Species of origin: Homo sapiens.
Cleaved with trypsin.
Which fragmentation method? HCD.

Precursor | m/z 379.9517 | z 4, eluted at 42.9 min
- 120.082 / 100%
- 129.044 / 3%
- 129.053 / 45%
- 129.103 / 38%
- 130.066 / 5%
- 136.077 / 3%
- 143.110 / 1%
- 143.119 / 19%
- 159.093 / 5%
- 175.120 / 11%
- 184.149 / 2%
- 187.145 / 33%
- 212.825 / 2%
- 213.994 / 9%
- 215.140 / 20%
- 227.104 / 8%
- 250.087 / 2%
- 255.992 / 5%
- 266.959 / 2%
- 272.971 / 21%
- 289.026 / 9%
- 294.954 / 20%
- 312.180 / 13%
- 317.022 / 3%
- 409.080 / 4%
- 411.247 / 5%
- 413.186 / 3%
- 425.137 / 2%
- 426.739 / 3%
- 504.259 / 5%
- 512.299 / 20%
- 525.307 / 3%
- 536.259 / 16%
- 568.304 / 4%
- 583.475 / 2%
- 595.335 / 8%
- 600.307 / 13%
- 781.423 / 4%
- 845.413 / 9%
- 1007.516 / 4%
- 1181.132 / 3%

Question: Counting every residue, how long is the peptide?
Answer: A total of 12 residues.

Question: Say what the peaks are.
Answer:
y1: 175.120
y2: 312.180
y3: 411.247
y4: 512.299
y6: 845.413
y8++: 536.259
y9++: 600.307
y5-CH4SO: 595.335
y8-CH4SO: 1007.516
y8-CH4SO++: 504.259
y9-CH4SO++: 568.304
internal PEW: 413.186
immonium F: 120.082
immonium W: 159.093

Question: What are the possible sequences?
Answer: FGIKPEWM(+15.99)TVHR (confident)

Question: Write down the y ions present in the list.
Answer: y1, y2, y3, y4, y6, y8 and y9.

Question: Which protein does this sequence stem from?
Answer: Chromodomain-helicase-DNA-binding protein 3 (CHD3, Q12873), residues 624 to 635.

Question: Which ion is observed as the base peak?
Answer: The signal at m/z 120.082 is annotated immonium F: the immonium ion of phenylalanine.